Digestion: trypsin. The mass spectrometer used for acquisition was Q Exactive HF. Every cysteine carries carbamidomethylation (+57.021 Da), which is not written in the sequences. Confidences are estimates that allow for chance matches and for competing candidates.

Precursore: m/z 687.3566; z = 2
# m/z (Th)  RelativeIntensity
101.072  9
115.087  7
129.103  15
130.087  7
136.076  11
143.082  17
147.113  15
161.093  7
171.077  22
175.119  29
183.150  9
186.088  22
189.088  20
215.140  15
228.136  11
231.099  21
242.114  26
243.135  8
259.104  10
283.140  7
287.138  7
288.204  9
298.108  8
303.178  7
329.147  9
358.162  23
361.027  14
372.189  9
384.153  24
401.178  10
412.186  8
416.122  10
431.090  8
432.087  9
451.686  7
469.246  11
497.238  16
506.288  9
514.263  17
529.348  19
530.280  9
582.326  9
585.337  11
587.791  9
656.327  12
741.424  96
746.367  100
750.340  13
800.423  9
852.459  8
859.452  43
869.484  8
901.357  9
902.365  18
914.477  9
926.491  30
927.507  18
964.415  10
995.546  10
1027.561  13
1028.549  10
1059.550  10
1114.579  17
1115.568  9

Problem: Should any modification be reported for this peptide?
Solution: Negative.

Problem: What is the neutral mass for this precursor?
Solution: Using (m/z − 1.00728) × 2, the mass is 1372.699 Da.

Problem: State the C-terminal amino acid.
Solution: R, arginine.

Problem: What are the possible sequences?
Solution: TSASTGQPDLQIR (99%)

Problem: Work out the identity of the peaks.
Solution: y6 (741.424); y8 (926.491); y1 (175.119); b3-H2O (242.114); b2-H2O (171.077); b2 (189.088); y4 (529.348); y10 (1114.579); y9 (1027.561); y2 (288.204); immonium Q (101.072); b4-H2O (329.147); y7-NH3 (852.459); y7 (869.484); a2 (161.093); internal TGQ (287.138); internal GQP (283.140)

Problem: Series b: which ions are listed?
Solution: b2.